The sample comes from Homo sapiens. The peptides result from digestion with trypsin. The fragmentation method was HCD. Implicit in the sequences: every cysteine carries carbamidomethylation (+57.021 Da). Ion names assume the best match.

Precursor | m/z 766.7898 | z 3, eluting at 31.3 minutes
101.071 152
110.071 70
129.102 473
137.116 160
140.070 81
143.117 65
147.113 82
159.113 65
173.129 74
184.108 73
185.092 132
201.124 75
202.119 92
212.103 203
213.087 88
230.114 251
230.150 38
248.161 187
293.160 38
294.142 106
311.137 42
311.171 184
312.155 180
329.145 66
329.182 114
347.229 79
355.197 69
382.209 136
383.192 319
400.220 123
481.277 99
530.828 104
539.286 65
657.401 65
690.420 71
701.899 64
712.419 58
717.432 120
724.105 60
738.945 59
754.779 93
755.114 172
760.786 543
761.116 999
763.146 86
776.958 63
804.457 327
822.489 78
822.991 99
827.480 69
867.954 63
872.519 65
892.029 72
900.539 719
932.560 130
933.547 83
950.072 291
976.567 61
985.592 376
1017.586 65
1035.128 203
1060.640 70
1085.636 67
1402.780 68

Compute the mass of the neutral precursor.
Neutral mass: 2297.348 Da; formula: (m/z − 1.00728) × 3.

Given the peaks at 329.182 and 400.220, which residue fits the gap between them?
Observed difference: 71.038. Matching residue: alanine (A). Residue mass: 71.037.

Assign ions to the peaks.
147.113 [y1]; 248.161 [y2]; 347.229 [y3]; 717.432 [y8]; 804.457 [y9]; 932.560 [y10]; 1060.640 [y11]; 530.828 [y11++]; 701.899 [y14++]; 822.489 [y16++]; 900.539 [y18++]; 950.072 [y19++]; 985.592 [y20++]; 657.401 [y20+++]; 1035.128 [y21++]; 690.420 [y21+++]; 1085.636 [y22++]; 724.105 [y22+++]; 230.114 [b2]; 329.182 [b3]; 400.220 [b4]; 976.567 [b20++]; 129.102 [y1-H2O]; 230.150 [y2-H2O]; 892.029 [y18-NH3++]; 212.103 [b2-H2O]; 213.087 [b2-NH3]; 311.171 [b3-H2O]; 312.155 [b3-NH3]; 382.209 [b4-H2O]; 383.192 [b4-NH3]; 481.277 [b5-H2O]; 539.286 [b6-NH3]; 738.945 [b14-H2O++]; 1017.586 [b21-NH3++]; 101.071 [a1]; 202.119 [a2]; 760.786 [parent-H2O+++]; 761.116 [parent-NH3+++]; 173.129 [int TV-CO]; 201.124 [int TV]; 822.991 [y16++ isotope]

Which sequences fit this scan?
QTVAVGVIKNVEKKSGGAGKVTK
Probability correct: 0.99
Other contenders: -